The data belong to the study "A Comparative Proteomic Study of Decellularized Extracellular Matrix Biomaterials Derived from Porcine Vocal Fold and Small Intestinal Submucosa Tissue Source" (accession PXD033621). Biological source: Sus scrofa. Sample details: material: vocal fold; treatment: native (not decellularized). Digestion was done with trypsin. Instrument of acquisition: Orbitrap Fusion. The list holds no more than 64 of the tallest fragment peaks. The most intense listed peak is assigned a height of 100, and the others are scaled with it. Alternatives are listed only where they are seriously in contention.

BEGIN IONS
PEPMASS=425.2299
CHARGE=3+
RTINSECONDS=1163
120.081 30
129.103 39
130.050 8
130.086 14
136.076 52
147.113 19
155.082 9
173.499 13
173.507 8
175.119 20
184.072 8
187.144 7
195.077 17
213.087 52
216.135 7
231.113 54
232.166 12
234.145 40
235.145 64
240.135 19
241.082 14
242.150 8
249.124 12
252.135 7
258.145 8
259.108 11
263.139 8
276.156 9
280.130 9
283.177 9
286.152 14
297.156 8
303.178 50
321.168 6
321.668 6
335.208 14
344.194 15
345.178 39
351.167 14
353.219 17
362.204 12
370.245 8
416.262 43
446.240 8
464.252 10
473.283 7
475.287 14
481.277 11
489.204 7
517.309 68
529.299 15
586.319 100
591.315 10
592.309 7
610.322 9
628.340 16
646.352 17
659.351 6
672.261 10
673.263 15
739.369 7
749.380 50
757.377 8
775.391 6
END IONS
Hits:
1) EKLQEETLQR | high, 99%
Mods: none; Monoisotopic mass: 1272.6674 Da; Mass error: +0.4 ppm; Matched intensity: 25%; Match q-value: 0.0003; Stretches of unproven order: E1-K2, L3-Q4
Peaks accounted for: y1+ = 175.12, y2+ = 303.18, y3+ = 416.26, y4+ = 517.31, y5+ = 646.35, y6+ = 775.39, b2+ = 258.15, b6+ = 757.38, y2-NH3+ = 286.15, b2-H2O+ = 240.14, b3-H2O+ = 353.22, b4-H2O+ = 481.28, b5-H2O+ = 610.32, b6-H2O+ = 739.37, int. KLQ = 370.25